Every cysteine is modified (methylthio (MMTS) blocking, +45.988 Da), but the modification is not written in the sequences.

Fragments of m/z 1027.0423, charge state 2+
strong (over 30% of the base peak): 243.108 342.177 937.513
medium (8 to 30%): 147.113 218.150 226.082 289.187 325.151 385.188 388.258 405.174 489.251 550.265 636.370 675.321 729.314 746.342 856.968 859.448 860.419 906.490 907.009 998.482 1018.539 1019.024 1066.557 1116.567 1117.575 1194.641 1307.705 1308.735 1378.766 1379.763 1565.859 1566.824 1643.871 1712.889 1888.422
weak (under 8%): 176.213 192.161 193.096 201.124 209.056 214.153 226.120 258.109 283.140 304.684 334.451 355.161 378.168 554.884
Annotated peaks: 147.113 y1 | 218.150 y2 | 289.187 y3 | 388.258 y4 | 636.370 y6 | 937.513 y9 | 1066.557 y10 | 1194.641 y11 | 1378.766 y13 | 243.108 b2 | 342.177 b3 | 489.251 b4 | 746.342 b7 | 1116.567 b10 | 201.124 y2-NH3 | 226.082 b2-NH3 | 325.151 b3-NH3 | 729.314 b7-NH3 | 1018.539 precursor-NH3(2+) | 258.109 GEA internal | 405.174 FGEA internal | 550.265 PGFTF internal | 1379.763 y13+i
Rank 1: NQVFGEAIKEPGFTFVAAK [99%]
Modifications: none | Formula: C96H145N23O27 | Intensity explained: 62% | Cleavages seen: 13 of 18 | Protein match: Phenoloxidase 1-like (LOC103508125, A0A1S3CZ88) | Measured neutral mass: 2052.070 Da | Order not shown by the fragments: N1-Q2, G5-E6, P11-F13, T14-F15

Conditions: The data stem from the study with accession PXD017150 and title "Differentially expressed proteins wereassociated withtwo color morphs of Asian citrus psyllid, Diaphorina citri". The sample was taken from Diaphorina citri. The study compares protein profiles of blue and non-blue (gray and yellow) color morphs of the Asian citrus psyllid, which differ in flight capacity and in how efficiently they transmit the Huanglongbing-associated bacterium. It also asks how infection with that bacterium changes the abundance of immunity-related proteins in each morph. Peptides were generated by digestion with trypsin. Spectrometer: Q Exactive.